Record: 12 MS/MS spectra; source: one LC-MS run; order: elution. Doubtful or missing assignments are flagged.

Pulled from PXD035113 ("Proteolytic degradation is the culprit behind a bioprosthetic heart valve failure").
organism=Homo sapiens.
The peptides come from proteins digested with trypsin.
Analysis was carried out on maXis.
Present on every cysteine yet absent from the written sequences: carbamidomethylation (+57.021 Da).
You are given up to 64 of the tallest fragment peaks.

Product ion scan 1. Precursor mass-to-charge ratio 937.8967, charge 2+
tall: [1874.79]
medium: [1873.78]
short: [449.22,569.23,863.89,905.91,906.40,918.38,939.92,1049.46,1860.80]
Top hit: HSQTDQEPM(ox)CPVGMNK
Confidence in the match: 60%
Fragment assignments: 449.22: y4 | 1049.46: y9 | 569.23: b5 | 1874.79: parent

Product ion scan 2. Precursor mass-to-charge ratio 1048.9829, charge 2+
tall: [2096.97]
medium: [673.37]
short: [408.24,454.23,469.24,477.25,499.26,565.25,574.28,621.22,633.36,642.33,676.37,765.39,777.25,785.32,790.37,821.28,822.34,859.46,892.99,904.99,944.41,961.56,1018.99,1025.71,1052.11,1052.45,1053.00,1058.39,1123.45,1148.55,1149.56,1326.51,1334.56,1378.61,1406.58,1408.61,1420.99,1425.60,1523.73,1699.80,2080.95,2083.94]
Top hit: SQASSCSLQSSDSVPVGLCK
Confidence in the match: 90%
Calculated mass: 2095.9514 Da
Intensity explained: 16%
Backbone bonds with an ion: 6 of 19
Protein match: Fetuin-B (FETUB, Q9UGM5)
Taxon: Homo sapiens
Fragment assignments: 477.25: y4 | 673.37: y6 | 859.46: y8 | 1148.55: y11 | 621.22: b6 | 1123.45: b11 | 1406.58: b14-H2O

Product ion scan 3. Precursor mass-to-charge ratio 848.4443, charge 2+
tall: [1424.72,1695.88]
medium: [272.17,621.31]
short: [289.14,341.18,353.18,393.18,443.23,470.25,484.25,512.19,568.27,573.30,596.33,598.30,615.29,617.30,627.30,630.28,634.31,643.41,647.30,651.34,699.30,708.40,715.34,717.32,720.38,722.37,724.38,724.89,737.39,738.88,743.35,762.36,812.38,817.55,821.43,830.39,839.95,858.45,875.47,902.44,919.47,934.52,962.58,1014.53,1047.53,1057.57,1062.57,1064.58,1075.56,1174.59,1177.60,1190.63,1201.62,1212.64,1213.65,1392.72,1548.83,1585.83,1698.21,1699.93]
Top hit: FTGSLQQLTVHPDPR
Confidence in the match: 99%
Calculated mass: 1694.8740 Da
Intensity explained: 74%
Backbone bonds with an ion: 11 of 14
Protein match: Collagen alpha-1(XV) chain (COL15A1, P39059)
Taxon: Homo sapiens
Fragment assignments: 272.17: y2 | 484.25: y4 | 621.31: y5 | 720.38: y6 | 821.43: y7 | 934.52: y8 | 1062.57: y9 | 1190.63: y10 | 724.38: y13^2 | 1548.83: y14 | 393.18: b4 | 875.47: b8 | 1212.64: b11 | 1424.72: b13 | 617.30: b6-NH3 | 858.45: b8-NH3 | 1057.57: b10-H2O | 598.30: b11-NH3^2 | 1695.88: parent

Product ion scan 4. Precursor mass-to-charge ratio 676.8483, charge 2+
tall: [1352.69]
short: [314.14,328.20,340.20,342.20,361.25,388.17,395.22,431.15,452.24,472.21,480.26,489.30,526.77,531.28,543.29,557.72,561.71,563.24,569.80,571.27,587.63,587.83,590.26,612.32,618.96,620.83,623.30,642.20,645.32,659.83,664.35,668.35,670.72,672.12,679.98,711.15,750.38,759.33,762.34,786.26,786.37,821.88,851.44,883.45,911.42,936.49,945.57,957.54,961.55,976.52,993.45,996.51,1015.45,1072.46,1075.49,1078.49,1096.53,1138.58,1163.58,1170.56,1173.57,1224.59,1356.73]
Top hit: AREDIFMETLK
Confidence in the match: 90%
Calculated mass: 1351.6806 Da
Intensity explained: 52%
Backbone bonds with an ion: 3 of 10
Protein match: Zinc-alpha-2-glycoprotein (AZGP1, P25311)
Taxon: Homo sapiens
Fragment assignments: 361.25: y3 | 996.51: y8 | 472.21: b4 | 750.38: y6-H2O | 1075.49: b9-H2O | 1352.69: parent

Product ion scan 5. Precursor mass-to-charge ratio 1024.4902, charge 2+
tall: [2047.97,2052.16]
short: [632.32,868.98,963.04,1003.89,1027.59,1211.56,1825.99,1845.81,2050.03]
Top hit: RLYGSEAFATDFQDSAAAK
Confidence in the match: 60%
Fragment assignments: 1211.56: b11 | 2047.97: parent

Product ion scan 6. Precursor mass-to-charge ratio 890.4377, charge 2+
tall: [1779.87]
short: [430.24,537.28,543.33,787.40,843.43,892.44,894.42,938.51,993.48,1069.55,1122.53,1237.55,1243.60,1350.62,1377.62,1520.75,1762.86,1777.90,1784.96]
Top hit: MKGLIDEVNQDFTNR
Confidence in the match: 90%
Calculated mass: 1778.8621 Da
Intensity explained: 85%
Backbone bonds with an ion: 7 of 14
Protein match: Fibrinogen alpha chain (FGA, P02671)
Taxon: Homo sapiens
Fragment assignments: 537.28: y4 | 894.42: y7 | 993.48: y8 | 1122.53: y9 | 1237.55: y10 | 1350.62: y11 | 1520.75: y13 | 430.24: b4 | 543.33: b5 | 787.40: b7 | 1243.60: b11 | 1779.87: parent

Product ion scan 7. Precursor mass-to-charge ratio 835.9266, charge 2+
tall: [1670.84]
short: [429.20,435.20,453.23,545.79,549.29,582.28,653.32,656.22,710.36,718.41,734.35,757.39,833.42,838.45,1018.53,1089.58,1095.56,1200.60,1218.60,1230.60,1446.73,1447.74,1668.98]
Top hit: (pyro)-QILDEAGKVGELCAGK
Confidence in the match: 90%
Calculated mass: 1669.8345 Da
Intensity explained: 89%
Backbone bonds with an ion: 7 of 15
Protein match: Vinculin (VCL, P18206)
Taxon: Homo sapiens
Fragment assignments: 435.20: y4 | 734.35: y7 | 833.42: y8 | 1018.53: y10 | 1089.58: y11 | 1218.60: y12 | 1446.73: y14 | 453.23: b4 | 582.28: b5 | 653.32: b6 | 1200.60: y12-H2O | 1670.84: parent | 429.20: internal-LDEA | 1447.74: y14 13C

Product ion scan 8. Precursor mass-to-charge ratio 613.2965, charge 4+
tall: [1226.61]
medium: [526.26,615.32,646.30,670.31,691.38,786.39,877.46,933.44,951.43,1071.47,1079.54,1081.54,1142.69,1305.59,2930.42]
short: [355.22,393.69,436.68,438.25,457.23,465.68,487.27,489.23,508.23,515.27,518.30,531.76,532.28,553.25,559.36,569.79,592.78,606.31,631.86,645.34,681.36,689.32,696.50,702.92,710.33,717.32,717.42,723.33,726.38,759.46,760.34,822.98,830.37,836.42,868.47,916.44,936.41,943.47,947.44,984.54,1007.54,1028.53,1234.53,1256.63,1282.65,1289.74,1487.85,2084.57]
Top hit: AYISMHSYSQHIVFPYSYTR
Confidence in the match: 90%
Calculated mass: 2449.1525 Da
Intensity explained: 17%
Backbone bonds with an ion: 6 of 19
Protein match: Carboxypeptidase B2 (CPB2, Q96IY4)
Taxon: Homo sapiens
Fragment assignments: 526.26: y4 | 689.32: y5 | 786.39: y6 | 393.69: y6^2 | 933.44: y7 | 1282.65: y10 | 1305.59: b11

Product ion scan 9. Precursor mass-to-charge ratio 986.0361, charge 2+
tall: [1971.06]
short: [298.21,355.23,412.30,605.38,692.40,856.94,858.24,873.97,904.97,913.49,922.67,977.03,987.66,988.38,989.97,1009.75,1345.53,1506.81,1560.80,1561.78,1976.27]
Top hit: IIALGHSGFEMDKLIAQK
Confidence in the match: 60%
Fragment assignments: 1560.80: y14 | 298.21: b3 | 605.38: b6 | 692.40: b7 | 977.03: parent-H2O^2 | 1971.06: parent

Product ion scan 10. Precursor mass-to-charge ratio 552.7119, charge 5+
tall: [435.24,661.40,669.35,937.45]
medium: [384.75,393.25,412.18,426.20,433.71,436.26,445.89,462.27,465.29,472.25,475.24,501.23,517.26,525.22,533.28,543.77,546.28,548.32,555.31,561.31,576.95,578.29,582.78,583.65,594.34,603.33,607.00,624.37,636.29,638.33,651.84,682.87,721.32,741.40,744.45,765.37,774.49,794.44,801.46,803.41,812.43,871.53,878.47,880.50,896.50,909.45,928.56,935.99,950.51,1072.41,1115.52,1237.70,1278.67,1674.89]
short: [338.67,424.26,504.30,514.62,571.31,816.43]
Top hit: IYHSHIDAPKDIASGLIGPLIICKK
Confidence in the match: 90%
Calculated mass: 2758.5204 Da
Intensity explained: 27%
Backbone bonds with an ion: 8 of 24
Protein match: Ceruloplasmin (CP, P00450)
Taxon: Homo sapiens
Fragment assignments: 435.24: y3 | 548.32: y4 | 661.40: y5 | 774.49: y6 | 928.56: y8 | 433.71: b7^2 | 937.45: b8 | 803.41: b15^2 | 935.99: b18-H2O^2 | 475.24: internal-HSHI | 525.22: internal-YHSH

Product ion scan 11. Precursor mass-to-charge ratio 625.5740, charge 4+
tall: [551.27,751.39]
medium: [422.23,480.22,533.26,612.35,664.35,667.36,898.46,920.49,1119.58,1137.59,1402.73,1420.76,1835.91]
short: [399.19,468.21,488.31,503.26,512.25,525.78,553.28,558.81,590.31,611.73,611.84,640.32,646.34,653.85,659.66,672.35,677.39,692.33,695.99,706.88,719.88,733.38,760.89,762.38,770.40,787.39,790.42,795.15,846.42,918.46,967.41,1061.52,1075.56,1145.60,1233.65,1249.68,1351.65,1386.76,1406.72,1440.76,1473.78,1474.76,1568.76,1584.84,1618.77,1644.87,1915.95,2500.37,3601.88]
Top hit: GAVDHKLSLESLTSYFSIESSTK
Confidence in the match: 90%
Calculated mass: 2498.2540 Da
Intensity explained: 54%
Backbone bonds with an ion: 10 of 22
Protein match: Apolipoprotein B-100 (APOB, P04114)
Taxon: Homo sapiens
Fragment assignments: 422.23: y4 | 551.27: y5 | 664.35: y6 | 751.39: y7 | 898.46: y8 | 1061.52: y9 | 846.42: y15^2 | 480.22: b5 | 525.78: b10^2 | 1137.59: b11 | 719.88: b14^2 | 1835.91: b17 | 918.46: b17^2 | 533.26: y5-H2O | 646.34: y6-H2O | 733.38: y7-H2O | 590.31: b6-H2O | 790.42: b8-H2O | 1119.58: b11-H2O | 1233.65: b12-NH3 | 667.36: b13-H2O^2 | 1420.76: b14-H2O

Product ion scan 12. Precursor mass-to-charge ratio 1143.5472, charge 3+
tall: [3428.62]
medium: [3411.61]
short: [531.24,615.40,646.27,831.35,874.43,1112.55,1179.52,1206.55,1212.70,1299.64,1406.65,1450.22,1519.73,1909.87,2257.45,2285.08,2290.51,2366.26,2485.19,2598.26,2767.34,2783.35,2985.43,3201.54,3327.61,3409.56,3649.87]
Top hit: LDTNSDGQLDFSEFLNLIGGLAMACHDSFLK
Confidence in the match: 90%
Calculated mass: 3427.6064 Da
Intensity explained: 75%
Backbone bonds with an ion: 8 of 30
Protein match: Protein S100-A11 (S100A11, P31949)
Taxon: Homo sapiens
Fragment assignments: 1179.52: y10 | 1406.65: y13 | 1519.73: y14 | 2485.19: y22 | 2598.26: y23 | 1299.64: y23^2 | 2783.35: y25 | 2985.43: y27 | 531.24: b5 | 646.27: b6 | 831.35: b8 | 1909.87: b17 | 3428.62: parent